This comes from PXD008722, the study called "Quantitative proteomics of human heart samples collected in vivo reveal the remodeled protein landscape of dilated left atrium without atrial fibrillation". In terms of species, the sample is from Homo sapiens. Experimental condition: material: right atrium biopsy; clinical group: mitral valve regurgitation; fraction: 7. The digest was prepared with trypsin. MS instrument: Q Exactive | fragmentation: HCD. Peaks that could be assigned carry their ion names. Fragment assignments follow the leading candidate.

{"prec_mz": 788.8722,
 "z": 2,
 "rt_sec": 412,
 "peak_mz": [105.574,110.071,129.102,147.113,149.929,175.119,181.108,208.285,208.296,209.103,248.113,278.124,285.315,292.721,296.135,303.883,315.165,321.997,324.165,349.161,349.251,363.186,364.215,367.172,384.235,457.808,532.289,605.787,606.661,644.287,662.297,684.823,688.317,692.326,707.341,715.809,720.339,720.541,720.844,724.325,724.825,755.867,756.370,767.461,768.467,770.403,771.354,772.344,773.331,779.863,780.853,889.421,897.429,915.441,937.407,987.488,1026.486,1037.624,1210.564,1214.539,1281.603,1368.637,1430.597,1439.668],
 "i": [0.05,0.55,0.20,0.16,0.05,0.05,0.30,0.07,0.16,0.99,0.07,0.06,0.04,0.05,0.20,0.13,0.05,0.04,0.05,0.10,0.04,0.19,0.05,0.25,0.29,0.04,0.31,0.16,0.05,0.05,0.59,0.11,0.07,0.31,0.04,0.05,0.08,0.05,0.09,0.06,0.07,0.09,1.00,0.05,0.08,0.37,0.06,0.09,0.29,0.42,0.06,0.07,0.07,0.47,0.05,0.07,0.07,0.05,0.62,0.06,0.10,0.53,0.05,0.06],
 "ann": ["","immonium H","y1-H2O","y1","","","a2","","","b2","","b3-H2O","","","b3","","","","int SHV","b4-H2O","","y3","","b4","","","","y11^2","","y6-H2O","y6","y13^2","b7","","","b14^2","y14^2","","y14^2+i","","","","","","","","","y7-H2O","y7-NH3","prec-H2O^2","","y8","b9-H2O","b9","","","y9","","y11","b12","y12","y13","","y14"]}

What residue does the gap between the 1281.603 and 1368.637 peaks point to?
A gap of 87.034 fits serine (S), residue mass 87.032.

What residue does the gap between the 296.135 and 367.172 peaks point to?
It works out to 71.037, which fits alanine (A) (residue mass 71.037).

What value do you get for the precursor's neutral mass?
Neutral mass: 1575.730 Da; formula: (m/z − 1.00728) × 2.

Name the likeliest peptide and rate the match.
HASAPSHVQPSDSEK (confidence 0.99)

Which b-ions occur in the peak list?
b2, b3, b4, b7, b9, b12 and b14.

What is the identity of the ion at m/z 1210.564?
m/z 1210.564, ion y11, the last 11 residues (PSHVQPSDSEK), charge 1+.

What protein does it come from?
TBC1 domain family member 4 (TBC1D4, O60343), residues 339 to 353.

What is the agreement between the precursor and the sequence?
The m/z should be 788.8712 in theory, so the error is +1.3 ppm.